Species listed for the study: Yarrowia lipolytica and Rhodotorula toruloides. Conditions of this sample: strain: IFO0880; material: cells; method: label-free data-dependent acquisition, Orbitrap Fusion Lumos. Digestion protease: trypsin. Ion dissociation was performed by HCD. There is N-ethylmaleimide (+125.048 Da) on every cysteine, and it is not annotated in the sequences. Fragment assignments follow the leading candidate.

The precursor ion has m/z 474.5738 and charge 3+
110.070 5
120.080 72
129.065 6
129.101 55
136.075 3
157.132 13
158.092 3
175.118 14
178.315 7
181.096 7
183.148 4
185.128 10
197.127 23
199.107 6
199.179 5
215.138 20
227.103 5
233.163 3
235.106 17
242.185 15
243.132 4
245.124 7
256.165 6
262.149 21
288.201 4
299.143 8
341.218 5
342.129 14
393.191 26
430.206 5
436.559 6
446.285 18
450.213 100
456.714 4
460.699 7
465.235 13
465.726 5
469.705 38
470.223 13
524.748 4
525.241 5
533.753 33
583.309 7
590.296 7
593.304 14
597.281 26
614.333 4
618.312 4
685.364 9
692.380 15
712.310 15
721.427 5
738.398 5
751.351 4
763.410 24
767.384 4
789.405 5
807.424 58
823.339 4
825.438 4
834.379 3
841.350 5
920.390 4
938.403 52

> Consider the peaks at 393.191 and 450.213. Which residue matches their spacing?
Difference 57.022, in line with glycine (G) (residue mass 57.021).

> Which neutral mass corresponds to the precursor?
The m/z less the proton mass (1.00728), all multiplied by 3, is 1420.700 Da.

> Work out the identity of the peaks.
[(175.12, "y1"), (262.15, "y2"), (393.19, "y3"), (450.21, "y4"), (597.28, "y5"), (299.14, "y5²⁺"), (712.31, "y6"), (841.35, "y7"), (938.40, "y8"), (469.71, "y8²⁺"), (533.75, "y9²⁺"), (590.30, "y10²⁺"), (243.13, "b2"), (825.44, "b7"), (158.09, "y1-NH3"), (245.12, "y2-NH3"), (823.34, "y7-H2O"), (920.39, "y8-H2O"), (460.70, "y8-H2O²⁺"), (524.75, "y9-H2O²⁺"), (525.24, "y9-NH3²⁺"), (807.42, "b7-H2O"), (215.14, "a2"), (199.11, "PE-CO internal"), (227.10, "PE internal"), (242.19, "LK internal"), (342.13, "PED internal"), (470.22, "KPED internal"), (120.08, "Imm-F")]

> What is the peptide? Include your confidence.
EILKPEDFGMSR
Probability correct: 99%
Other candidates: none